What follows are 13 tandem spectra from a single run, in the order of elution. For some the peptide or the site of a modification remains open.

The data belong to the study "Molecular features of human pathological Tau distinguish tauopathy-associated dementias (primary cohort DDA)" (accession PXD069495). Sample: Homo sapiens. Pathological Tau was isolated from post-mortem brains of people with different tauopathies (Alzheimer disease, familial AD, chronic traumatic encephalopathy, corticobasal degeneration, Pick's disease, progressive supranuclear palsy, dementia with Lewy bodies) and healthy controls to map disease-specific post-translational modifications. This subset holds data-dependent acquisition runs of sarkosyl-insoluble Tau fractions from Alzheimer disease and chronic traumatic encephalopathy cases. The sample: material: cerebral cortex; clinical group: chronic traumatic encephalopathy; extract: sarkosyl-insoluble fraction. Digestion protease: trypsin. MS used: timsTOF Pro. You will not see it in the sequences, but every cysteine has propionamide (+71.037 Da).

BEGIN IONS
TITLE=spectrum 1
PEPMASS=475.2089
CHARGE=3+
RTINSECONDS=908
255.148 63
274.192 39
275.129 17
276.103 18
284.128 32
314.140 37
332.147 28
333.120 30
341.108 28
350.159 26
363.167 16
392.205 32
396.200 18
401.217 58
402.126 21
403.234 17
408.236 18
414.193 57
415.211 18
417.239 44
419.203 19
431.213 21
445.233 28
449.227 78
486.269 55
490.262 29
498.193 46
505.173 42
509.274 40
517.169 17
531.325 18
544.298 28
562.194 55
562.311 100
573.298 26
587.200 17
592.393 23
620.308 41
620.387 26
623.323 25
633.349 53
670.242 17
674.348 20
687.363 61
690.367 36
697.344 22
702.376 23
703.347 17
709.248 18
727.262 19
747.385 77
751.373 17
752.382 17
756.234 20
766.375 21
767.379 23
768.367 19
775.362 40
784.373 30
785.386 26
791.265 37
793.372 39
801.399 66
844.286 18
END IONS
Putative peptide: M(+15.99)QGGDGDGGALGHHV
Certainty: firm
Cleavages seen: 11 of 14 | Specificity: one end was not made by the enzyme | Stretches of unproven order: M1-Q2, G4-D5, H14-V15
Peaks accounted for: 255.15 (y2+) | 392.21 (y3+) | 449.23 (y4+) | 562.31 (y5+) | 633.35 (y6+) | 690.37 (y7+) | 747.39 (y8+) | 276.10 (b2+) | 333.12 (b3+) | 505.17 (b5+) | 562.19 (b6+) | 791.27 (b9+) | 431.21 (y4-H2O+) | 498.19 (b6-CH4SO+) | 670.24 (b8-CH4SO+) | 727.26 (b9-CH4SO+) | 844.29 (b10-H2O+) | 332.15 (int. GHH) | 445.23 (int. LGHH)

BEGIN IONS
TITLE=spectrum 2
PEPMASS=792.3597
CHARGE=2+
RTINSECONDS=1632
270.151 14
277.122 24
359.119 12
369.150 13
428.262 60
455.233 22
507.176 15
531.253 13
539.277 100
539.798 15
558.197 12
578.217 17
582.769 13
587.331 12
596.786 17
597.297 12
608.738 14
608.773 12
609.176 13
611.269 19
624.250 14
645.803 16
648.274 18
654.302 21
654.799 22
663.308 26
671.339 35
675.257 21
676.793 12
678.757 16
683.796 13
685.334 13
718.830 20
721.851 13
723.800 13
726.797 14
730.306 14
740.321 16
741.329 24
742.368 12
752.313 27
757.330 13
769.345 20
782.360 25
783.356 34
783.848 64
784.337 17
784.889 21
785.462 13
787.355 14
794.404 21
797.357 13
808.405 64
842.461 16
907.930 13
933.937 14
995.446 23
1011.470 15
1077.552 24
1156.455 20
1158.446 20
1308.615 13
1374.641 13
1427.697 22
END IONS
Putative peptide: FES(+27.99)DPATHNEPGVR
Certainty: good
Cleavages seen: 8 of 13 | Stretches of unproven order: P5-A6, N9-E10, P11-R14
Peaks accounted for: 428.26 (y4+) | 671.34 (y6+) | 808.41 (y7+) | 455.23 (y8++) | 1077.55 (y10+) | 539.28 (y10++) | 596.79 (y11++) | 654.30 (y12++) | 718.83 (y13++) | 277.12 (b2+) | 507.18 (b4+) | 675.26 (b6+) | 1156.46 (b10+) | 783.36 (precursor-H2O++) | 783.85 (precursor-NH3++) | 654.80 (y12++ isotope)

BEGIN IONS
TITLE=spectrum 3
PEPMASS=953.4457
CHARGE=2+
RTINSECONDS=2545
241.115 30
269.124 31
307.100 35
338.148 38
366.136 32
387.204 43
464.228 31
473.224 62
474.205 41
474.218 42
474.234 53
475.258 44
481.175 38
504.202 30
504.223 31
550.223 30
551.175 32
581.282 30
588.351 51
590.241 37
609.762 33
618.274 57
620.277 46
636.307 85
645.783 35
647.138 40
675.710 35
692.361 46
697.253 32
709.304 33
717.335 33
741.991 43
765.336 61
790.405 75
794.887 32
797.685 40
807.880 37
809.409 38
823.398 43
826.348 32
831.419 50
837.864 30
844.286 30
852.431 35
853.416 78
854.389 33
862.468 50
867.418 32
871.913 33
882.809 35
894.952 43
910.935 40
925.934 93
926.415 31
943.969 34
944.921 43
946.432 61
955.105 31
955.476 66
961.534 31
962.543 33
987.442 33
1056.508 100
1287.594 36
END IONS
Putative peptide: CVQAFETHESDINSVR
Certainty: fair
Peaks accounted for: 475.26 (y4+) | 588.35 (y5+) | 790.41 (y7+) | 1056.51 (y9+) | 717.34 (y12++) | 473.22 (b4+) | 620.28 (b5+) | 987.44 (b8+) | 807.88 (y14-H2O++) | 550.22 (b9-NH3++) | 944.92 (precursor-NH3++)

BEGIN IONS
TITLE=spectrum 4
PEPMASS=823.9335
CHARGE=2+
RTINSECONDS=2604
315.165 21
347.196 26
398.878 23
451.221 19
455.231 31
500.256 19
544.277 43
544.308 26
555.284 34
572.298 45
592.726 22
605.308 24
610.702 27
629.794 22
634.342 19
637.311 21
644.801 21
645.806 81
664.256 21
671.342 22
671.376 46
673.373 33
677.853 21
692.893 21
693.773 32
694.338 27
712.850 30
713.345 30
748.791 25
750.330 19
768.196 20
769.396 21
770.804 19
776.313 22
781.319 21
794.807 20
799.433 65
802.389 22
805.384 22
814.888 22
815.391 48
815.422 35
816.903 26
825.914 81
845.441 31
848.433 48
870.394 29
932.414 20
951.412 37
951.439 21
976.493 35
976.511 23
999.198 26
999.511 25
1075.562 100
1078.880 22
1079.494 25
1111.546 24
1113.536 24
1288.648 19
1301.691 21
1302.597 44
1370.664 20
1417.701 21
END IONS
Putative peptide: TKENVVQS(+27.99)VTSVAEK
Certainty: speculative
Peaks accounted for: 347.20 (y3+) | 634.34 (y6+) | 848.43 (y8+) | 976.49 (y9+) | 1075.56 (y10+) | 1417.70 (y13+) | 572.30 (b5+) | 671.38 (b6+) | 799.43 (b7+) | 455.23 (b4-H2O+) | 555.28 (b5-NH3+) | 677.85 (b13-NH3++) | 544.31 (a5+) | 815.42 (precursor-NH3++)

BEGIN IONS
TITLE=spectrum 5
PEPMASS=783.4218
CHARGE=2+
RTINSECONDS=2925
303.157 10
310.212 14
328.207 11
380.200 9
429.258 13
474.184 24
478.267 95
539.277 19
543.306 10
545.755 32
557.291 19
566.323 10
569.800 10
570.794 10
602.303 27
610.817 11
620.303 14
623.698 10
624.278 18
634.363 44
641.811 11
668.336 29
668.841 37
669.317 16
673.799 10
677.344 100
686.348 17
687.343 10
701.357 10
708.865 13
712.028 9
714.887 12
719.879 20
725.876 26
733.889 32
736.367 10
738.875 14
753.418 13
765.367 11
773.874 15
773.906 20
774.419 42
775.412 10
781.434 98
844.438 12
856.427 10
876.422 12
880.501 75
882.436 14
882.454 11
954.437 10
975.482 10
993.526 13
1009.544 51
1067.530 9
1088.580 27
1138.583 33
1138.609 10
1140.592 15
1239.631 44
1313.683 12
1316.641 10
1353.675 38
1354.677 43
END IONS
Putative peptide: VINTEEVFRPYAK
Certainty: firm
Cleavages seen: 9 of 12 | Specificity: one end was not made by the enzyme | Stretches of unproven order: P10-K13
Peaks accounted for: 478.27 (y4+) | 634.36 (y5+) | 781.43 (y6+) | 880.50 (y7+) | 1009.54 (y8+) | 1138.58 (y9+) | 569.80 (y9++) | 1239.63 (y10+) | 1353.68 (y11+) | 677.34 (y11++) | 733.89 (y12++) | 557.29 (b5+) | 686.35 (b6+) | 1088.58 (b9+) | 668.84 (y11-NH3++) | 539.28 (b5-H2O+) | 668.34 (b6-H2O+) | 669.32 (b6-NH3+) | 701.36 (b12-H2O++) | 774.42 (precursor-H2O++) | 474.18 (int. NTEE) | 1354.68 (y11+ isotope)

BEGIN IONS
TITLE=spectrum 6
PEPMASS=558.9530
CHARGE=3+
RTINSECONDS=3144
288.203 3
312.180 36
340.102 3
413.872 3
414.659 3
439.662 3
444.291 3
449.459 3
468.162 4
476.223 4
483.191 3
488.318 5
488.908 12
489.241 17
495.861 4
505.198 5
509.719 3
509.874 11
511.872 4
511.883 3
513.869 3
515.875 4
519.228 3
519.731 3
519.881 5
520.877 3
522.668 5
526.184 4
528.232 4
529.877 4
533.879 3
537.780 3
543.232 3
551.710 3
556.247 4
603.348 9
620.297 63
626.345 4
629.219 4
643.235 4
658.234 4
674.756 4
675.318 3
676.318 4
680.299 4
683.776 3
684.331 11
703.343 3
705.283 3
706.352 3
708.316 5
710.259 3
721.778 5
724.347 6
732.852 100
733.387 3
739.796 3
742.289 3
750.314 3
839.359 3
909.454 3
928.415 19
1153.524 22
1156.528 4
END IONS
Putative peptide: PIPQPFRPADEDHR
Certainty: good
Cleavages seen: 6 of 13 | Specificity: one end was not made by the enzyme | Stretches of unproven order: P1-I2, P5-R7, P8-D10, E11-D12, H13-R14
Peaks accounted for: 312.18 (y2+) | 556.25 (y4+) | 839.36 (y7+) | 620.30 (y10++) | 684.33 (y11++) | 732.85 (y12++) | 488.91 (y12+++) | 675.32 (y11-H2O++) | 724.35 (y12-NH3++) | 626.35 (int. PQPFR) | 489.24 (y12+++ isotope)

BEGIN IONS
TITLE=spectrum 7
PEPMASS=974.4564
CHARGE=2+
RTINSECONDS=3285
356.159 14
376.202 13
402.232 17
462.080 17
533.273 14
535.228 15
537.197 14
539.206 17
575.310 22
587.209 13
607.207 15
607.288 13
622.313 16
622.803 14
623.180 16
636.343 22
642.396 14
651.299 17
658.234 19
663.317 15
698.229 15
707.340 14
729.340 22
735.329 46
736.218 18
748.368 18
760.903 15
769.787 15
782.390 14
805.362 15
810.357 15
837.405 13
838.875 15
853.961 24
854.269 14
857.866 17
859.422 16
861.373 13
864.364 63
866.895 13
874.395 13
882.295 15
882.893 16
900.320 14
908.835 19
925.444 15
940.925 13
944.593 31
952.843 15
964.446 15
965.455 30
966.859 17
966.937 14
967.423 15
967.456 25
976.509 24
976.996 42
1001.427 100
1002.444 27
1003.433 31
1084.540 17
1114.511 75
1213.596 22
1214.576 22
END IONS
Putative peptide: ALSGYDQVLHEDETTNR
Certainty: firm
Cleavages seen: 8 of 16 | Specificity: one end was not made by the enzyme | Stretches of unproven order: A1-S3, Y5-Q7, D12-E13, T14-R17
Peaks accounted for: 864.36 (y7+) | 1001.43 (y8+) | 1114.51 (y9+) | 810.36 (y13++) | 838.88 (y14++) | 735.33 (b7+) | 1084.54 (b10+) | 1213.60 (b11+) | 607.29 (b11++) | 729.34 (b13++) | 965.46 (precursor-H2O++)

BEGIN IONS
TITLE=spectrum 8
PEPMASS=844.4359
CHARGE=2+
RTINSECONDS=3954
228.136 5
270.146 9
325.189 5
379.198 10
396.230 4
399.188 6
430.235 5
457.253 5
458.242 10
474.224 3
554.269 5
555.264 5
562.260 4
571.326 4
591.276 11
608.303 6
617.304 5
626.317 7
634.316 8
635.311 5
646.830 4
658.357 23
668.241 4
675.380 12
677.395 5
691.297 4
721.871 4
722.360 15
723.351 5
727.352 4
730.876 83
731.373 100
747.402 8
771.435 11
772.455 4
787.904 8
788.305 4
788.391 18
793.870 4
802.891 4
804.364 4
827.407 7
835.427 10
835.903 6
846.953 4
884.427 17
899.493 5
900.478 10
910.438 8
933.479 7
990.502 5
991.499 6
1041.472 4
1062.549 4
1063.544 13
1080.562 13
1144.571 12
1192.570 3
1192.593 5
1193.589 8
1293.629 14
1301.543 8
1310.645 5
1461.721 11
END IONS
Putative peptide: LNPAT(-18.01)EYEISLNSVR
Certainty: fair
Also possible: LNPATE(-18.01)YEISLNSVR - speculative
Peaks accounted for (first sequence): 675.38 (y6+) | 1080.56 (y9+) | 646.83 (y11++) | 730.88 (y13++) | 787.90 (y14++) | 228.14 (b2+) | 325.19 (b3+) | 396.23 (b4+) | 608.30 (b6+) | 457.25 (y4-H2O+) | 458.24 (y4-NH3+) | 571.33 (y5-NH3+) | 658.36 (y6-NH3+) | 771.44 (y7-NH3+) | 899.49 (y8-H2O+) | 900.48 (y8-NH3+) | 1062.55 (y9-H2O+) | 1063.54 (y9-NH3+) | 1192.59 (y10-NH3+) | 721.87 (y13-H2O++) | 722.36 (y13-NH3++) | 379.20 (b4-NH3+) | 591.28 (b6-NH3+) | 1310.65 (b12-NH3+) | 835.43 (precursor-H2O++) | 731.37 (y13++ isotope)

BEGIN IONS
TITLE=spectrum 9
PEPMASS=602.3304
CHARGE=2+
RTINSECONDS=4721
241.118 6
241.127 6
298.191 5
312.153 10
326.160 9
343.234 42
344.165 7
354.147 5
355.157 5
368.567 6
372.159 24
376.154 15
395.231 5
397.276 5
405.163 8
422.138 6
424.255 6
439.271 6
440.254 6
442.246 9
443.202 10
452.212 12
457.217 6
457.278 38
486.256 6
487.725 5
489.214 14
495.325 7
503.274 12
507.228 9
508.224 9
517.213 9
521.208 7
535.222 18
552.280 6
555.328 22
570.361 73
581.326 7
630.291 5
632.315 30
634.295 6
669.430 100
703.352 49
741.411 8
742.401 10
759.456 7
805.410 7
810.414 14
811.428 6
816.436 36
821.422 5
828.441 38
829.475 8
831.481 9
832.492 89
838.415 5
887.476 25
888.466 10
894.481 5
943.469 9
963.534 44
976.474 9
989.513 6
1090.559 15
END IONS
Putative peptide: LE(-18.01)M(+15.99)YVLNPVK
Certainty: good
Cleavages seen: 6 of 9 | Stretches of unproven order: E2-M3, P8-K10
Peaks accounted for: 343.23 (y3+) | 457.28 (y4+) | 570.36 (y5+) | 669.43 (y6+) | 832.49 (y7+) | 1090.56 (y9+) | 372.16 (b3+) | 535.22 (b4+) | 634.30 (b5+) | 440.25 (y4-NH3+) | 354.15 (b3-H2O+) | 517.21 (b4-H2O+) | 344.17 (a3+) | 507.23 (a4+) | 422.14 (int. E(-18.01)M(+15.99)Y) | 424.26 (int. VLNP) | 521.21 (int. E(-18.01)M(+15.99)YV)

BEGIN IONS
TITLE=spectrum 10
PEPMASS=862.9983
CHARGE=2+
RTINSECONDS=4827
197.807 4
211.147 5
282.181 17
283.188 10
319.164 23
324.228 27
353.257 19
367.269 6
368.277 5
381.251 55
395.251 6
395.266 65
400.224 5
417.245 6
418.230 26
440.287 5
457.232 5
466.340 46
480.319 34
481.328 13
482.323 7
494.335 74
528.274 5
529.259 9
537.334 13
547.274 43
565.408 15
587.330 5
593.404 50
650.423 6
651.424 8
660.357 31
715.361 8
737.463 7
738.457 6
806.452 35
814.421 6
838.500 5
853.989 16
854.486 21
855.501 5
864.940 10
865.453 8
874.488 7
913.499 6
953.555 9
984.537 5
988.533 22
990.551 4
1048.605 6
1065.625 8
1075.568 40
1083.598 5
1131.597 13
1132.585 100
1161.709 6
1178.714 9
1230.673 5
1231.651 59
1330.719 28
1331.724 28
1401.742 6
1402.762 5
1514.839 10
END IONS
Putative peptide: LPLAVVGSNTIIEVN(+0.98)GK
Certainty: good
Cleavages seen: 13 of 16 | Stretches of unproven order: T10-I11, N15-K17
Peaks accounted for: 319.16 (y3+) | 418.23 (y4+) | 547.27 (y5+) | 660.36 (y6+) | 874.49 (y8+) | 988.53 (y9+) | 1075.57 (y10+) | 1132.59 (y11+) | 1231.65 (y12+) | 1330.72 (y13+) | 1401.74 (y14+) | 1514.84 (y15+) | 806.45 (y16++) | 211.15 (b2+) | 324.23 (b3+) | 395.27 (b4+) | 494.34 (b5+) | 593.40 (b6+) | 650.42 (b7+) | 737.46 (b8+) | 1065.63 (b11+) | 1178.71 (b12+) | 529.26 (y5-H2O+) | 1048.61 (b11-NH3+) | 367.27 (a4+) | 466.34 (a5+) | 565.41 (a6+) | 853.99 (precursor-H2O++) | 854.49 (precursor-NH3++) | 282.18 (int. PLA) | 381.25 (int. PLAV) | 457.23 (int. IEVN(+0.98)) | 480.32 (int. PLAVV) | 1331.72 (y13+ isotope)

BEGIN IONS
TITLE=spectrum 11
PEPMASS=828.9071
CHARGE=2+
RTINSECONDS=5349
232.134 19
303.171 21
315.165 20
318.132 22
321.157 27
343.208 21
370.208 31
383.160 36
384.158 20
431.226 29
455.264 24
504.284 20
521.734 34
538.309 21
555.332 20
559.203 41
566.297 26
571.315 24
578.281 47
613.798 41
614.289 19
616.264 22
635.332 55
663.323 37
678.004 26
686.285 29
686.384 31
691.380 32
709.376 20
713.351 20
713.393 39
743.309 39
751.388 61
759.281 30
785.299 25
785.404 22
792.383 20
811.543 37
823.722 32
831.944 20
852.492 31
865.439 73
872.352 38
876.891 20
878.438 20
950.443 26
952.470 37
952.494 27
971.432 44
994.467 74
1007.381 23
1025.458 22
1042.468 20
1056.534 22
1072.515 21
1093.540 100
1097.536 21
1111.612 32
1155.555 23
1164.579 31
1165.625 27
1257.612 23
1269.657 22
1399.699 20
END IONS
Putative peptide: NEEDAAELVALAQAVN
Certainty: firm
Cleavages seen: 7 of 15 | Specificity: one end was not made by the enzyme | Stretches of unproven order: N1-A5, A6-E7, L8-V9, A14-N16
Peaks accounted for: 303.17 (y3+) | 431.23 (y4+) | 686.38 (y7+) | 559.20 (b5+) | 759.28 (b7+) | 971.43 (b9+) | 1042.47 (b10+) | 1155.56 (b11+)

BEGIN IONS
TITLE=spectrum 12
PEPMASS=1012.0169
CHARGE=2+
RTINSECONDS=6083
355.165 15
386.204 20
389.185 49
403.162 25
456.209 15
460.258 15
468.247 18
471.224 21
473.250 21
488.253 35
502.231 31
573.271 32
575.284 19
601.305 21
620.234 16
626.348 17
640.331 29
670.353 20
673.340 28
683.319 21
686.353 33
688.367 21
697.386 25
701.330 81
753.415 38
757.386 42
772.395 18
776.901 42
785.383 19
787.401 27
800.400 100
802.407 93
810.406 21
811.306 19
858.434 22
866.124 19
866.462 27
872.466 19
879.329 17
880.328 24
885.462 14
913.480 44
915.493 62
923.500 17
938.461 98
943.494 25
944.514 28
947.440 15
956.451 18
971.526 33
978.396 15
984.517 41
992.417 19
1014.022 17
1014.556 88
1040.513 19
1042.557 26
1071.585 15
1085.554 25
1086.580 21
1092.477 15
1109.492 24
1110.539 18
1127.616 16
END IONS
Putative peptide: ACLDVGAVIATPEQLFAAY
Certainty: good
Cleavages seen: 7 of 18 | Specificity: one end was not made by the enzyme | Stretches of unproven order: A1-V5, G6-A7, P12-L15, F16-Y19
Peaks accounted for: 471.22 (y4+) | 938.46 (y8+) | 1110.54 (y10+) | 573.27 (b5+) | 701.33 (b7+) | 800.40 (b8+) | 913.48 (b9+) | 984.52 (b10+) | 1085.55 (b11+) | 683.32 (b7-H2O+) | 403.16 (int. CLD) | 456.21 (int. TPEQ) | 460.26 (int. QLFA) | 468.25 (int. PEQL) | 502.23 (int. CLDV) | 686.35 (int. PEQLFA)

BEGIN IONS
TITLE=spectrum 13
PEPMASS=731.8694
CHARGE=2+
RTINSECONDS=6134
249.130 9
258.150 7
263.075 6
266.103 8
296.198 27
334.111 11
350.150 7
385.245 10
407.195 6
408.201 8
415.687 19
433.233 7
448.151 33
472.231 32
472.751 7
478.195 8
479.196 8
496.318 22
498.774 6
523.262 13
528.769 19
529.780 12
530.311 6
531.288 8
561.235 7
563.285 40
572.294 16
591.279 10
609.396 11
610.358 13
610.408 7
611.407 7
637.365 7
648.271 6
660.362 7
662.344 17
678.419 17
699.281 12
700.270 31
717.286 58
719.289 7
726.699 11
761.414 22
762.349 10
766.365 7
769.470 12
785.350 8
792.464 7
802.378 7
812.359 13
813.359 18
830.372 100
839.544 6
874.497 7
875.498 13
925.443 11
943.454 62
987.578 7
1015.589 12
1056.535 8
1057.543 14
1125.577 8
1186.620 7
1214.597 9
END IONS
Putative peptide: DM(+15.99)ANPTALLLSAVM
Certainty: firm
Cleavages seen: 7 of 13 | Specificity: one end was not made by the enzyme | Stretches of unproven order: D1-A3, P5-A7, S11-A12, V13-M14
Peaks accounted for: 249.13 (y2+) | 407.20 (y4+) | 1015.59 (y10+) | 334.11 (b3+) | 448.15 (b4+) | 717.29 (b7+) | 830.37 (b8+) | 943.45 (b9+) | 1056.54 (b10+) | 1214.60 (b12+) | 699.28 (b7-H2O+) | 700.27 (b7-NH3+) | 812.36 (b8-H2O+) | 813.36 (b8-NH3+) | 925.44 (b9-H2O+) | 1125.58 (b11-H2O+) | 802.38 (a8+) | 1186.62 (a12+) | 385.25 (int. LLSA) | 609.40 (int. PTALLL)